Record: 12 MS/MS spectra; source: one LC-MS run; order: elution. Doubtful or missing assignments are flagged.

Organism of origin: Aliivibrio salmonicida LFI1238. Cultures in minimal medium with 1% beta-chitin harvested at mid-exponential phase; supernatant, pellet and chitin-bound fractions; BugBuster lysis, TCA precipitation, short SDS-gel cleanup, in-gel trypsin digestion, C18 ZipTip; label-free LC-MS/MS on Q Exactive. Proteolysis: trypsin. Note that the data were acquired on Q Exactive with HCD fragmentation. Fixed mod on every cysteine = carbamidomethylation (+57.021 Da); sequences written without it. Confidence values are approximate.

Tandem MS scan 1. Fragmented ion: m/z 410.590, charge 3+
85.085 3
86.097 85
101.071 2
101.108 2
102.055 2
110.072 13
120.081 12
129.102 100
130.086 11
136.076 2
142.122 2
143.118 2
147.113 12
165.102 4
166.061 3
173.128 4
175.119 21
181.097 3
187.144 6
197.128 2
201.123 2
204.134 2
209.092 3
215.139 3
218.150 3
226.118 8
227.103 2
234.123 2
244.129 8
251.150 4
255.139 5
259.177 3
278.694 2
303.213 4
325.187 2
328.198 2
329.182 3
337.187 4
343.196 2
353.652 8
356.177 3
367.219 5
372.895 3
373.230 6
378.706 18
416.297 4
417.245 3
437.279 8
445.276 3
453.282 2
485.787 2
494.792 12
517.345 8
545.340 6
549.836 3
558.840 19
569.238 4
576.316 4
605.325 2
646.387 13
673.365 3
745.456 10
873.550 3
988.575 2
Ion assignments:
147.113 → y1+
303.213 → y2+
545.340 → y4+
558.840 → y10++
372.895 → y10+++
201.123 → b2+
129.102 → y1-H2O+
130.086 → y1-NH3+
549.836 → y10-H2O++
173.128 → a2+
86.097 → imm. L/I
101.108 → imm. K
102.055 → imm. E
Putative peptide: LSATKALLERK (confidence 0.35)

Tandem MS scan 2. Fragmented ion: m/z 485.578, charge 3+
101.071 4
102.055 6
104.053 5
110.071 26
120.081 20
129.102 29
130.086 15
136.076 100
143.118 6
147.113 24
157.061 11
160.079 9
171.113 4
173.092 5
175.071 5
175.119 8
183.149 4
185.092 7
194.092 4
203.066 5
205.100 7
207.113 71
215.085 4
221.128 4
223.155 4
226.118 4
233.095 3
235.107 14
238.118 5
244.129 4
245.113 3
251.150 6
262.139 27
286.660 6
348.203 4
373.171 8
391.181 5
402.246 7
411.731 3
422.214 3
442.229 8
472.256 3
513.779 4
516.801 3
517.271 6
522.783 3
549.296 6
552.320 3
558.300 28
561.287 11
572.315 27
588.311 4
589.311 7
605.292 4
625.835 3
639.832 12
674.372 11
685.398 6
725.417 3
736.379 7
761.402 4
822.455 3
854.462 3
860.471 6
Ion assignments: -
Putative peptide: unassigned

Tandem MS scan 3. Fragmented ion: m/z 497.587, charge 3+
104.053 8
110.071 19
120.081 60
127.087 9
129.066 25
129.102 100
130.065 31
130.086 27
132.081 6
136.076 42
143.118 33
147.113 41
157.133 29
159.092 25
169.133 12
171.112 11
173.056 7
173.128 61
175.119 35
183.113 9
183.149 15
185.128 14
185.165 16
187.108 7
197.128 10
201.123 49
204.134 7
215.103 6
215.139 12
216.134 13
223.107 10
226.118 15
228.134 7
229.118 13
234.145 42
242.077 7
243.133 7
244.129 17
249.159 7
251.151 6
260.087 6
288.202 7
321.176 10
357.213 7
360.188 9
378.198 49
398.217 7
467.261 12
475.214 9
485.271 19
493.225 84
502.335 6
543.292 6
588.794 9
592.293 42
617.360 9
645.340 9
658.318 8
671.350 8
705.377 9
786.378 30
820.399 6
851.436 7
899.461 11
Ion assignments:
147.113 → y1+
234.145 → y2+
321.176 → y3+
185.128 → b2+
129.102 → y1-H2O+
130.086 → y1-NH3+
216.134 → y2-H2O+
157.133 → a2+
Putative peptide: AITSQDNNKTPSSK (confidence 0.35)

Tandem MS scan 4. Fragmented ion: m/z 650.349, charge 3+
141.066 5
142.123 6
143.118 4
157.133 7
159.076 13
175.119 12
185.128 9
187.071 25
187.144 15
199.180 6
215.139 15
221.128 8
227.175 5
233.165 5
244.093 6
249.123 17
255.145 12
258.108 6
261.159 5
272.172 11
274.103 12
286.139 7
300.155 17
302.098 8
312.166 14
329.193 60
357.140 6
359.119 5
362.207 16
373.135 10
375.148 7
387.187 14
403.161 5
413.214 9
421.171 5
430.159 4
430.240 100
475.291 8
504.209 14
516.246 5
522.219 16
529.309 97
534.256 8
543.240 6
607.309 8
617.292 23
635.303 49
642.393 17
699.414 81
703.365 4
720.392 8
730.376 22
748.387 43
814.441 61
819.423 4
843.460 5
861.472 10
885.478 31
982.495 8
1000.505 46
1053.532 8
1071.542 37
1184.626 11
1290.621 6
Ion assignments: -
Putative peptide: unassigned

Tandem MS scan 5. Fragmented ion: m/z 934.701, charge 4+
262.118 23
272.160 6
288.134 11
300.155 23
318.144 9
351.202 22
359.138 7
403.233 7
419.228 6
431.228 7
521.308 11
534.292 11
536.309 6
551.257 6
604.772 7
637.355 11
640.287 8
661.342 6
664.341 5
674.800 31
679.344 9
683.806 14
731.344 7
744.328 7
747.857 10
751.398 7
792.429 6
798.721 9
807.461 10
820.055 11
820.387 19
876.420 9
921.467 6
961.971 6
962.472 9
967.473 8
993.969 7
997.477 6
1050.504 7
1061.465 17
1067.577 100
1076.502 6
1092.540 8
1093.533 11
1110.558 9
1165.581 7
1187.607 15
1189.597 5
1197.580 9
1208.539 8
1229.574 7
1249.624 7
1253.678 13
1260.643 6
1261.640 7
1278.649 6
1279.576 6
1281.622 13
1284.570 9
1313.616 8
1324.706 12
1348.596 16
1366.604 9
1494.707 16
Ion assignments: -
Putative peptide: no reliable match
Part of the spectrum fits: IGFSDHSPGYFASIASVPYGITFIEK, charge 3, m/z 935.14; its peaks: y4+ 536.309, y5+ 637.355, b7+ 744.328, y7+ 807.461, b10+ 1061.465, y9+ 1067.577, b11+ 1208.539, y11+ 1253.678, b12+ 1279.576, y12+ 1324.706, b13+ 1366.604

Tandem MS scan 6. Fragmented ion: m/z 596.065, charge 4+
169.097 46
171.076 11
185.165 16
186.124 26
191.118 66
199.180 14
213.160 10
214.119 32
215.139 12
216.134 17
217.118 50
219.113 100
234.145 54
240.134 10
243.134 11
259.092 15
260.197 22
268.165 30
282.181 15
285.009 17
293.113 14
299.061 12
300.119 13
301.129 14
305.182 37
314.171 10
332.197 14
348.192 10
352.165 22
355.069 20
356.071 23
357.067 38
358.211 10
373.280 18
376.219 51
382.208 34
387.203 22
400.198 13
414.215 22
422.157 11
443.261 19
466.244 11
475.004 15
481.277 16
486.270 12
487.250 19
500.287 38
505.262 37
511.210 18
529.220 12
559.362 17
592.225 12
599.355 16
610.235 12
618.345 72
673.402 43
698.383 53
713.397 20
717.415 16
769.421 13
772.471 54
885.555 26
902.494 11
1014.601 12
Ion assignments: -
Putative peptide: unidentified
Part of the spectrum fits: STEEYYELVNWLLK, charge 3, m/z 596.30; its peaks: y2+ 260.197, y3+ 373.280, y4+ 559.362, b5+ 610.235, y5+ 673.402, y6+ 772.471, y7+ 885.555, y8+ 1014.601

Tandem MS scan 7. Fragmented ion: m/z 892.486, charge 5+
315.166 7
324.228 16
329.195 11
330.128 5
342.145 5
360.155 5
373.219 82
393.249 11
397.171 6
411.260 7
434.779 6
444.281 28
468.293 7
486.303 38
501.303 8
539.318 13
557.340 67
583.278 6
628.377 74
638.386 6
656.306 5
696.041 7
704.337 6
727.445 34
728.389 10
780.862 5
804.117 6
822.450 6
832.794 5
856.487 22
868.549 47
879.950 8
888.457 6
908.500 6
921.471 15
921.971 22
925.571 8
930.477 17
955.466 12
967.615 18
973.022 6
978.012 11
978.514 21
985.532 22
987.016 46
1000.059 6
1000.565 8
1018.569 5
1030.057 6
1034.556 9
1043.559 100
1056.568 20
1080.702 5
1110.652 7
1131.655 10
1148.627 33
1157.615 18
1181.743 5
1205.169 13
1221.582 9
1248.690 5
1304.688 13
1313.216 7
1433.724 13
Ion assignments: -
Putative peptide: not identified

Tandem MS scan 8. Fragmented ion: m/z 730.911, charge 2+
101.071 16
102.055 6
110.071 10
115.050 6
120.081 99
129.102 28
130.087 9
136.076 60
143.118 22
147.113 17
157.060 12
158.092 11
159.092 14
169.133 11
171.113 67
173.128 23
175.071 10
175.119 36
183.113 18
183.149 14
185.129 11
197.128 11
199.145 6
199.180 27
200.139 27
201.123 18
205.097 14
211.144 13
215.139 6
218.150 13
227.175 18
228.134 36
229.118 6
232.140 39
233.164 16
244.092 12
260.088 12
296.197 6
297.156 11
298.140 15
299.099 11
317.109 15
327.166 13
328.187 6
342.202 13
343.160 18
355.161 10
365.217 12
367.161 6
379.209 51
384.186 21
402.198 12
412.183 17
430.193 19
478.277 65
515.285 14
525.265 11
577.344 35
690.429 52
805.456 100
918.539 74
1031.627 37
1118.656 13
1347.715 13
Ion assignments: -
Putative peptide: not identified

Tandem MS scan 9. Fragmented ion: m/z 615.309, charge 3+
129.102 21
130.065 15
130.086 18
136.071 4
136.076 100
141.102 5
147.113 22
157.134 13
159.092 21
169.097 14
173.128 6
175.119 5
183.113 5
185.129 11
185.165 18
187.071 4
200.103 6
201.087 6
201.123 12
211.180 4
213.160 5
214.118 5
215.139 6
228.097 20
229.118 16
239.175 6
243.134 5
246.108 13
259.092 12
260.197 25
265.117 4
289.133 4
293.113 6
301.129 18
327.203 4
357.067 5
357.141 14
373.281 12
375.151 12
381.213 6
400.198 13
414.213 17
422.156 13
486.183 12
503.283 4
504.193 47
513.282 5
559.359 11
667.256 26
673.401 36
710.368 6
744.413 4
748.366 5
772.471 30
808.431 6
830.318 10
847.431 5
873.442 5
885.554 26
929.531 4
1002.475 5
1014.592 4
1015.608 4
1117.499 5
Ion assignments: -
Putative peptide: unassigned

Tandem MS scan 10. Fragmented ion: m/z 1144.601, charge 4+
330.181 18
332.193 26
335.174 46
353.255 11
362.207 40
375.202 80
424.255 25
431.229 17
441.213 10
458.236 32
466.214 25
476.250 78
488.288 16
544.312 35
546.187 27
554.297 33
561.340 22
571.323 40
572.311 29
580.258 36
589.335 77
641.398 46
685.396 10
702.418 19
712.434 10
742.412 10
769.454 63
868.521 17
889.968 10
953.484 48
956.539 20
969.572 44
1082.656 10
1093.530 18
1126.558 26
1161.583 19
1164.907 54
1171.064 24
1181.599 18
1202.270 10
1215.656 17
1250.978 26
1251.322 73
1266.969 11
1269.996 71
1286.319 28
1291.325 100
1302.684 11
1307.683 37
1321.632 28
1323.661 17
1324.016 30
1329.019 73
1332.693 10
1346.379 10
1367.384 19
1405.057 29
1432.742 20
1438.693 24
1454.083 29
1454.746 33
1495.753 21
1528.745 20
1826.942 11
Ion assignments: -
Putative peptide: unassigned

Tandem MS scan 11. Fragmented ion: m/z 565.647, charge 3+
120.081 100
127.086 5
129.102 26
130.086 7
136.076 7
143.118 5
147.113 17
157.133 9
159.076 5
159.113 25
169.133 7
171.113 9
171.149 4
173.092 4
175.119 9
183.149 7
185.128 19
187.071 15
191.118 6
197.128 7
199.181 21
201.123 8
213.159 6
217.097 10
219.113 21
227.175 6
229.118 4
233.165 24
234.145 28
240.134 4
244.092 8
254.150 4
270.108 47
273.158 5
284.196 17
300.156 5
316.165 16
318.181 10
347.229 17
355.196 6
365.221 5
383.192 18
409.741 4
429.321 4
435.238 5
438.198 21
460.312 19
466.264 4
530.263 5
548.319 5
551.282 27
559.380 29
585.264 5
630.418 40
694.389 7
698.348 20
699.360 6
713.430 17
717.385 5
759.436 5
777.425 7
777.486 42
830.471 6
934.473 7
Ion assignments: -
Putative peptide: unknown

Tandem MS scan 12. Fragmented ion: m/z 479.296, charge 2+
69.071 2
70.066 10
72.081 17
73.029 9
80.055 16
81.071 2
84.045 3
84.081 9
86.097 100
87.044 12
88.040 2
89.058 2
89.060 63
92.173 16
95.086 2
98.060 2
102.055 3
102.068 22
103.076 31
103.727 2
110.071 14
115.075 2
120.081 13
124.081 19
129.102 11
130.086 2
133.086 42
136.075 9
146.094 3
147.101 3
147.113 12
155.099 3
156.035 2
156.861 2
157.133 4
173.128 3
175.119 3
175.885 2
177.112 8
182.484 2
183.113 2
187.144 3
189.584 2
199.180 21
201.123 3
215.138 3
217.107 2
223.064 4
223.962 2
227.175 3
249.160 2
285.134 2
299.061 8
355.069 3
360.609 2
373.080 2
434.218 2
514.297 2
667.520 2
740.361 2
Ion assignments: -
Putative peptide: no confident match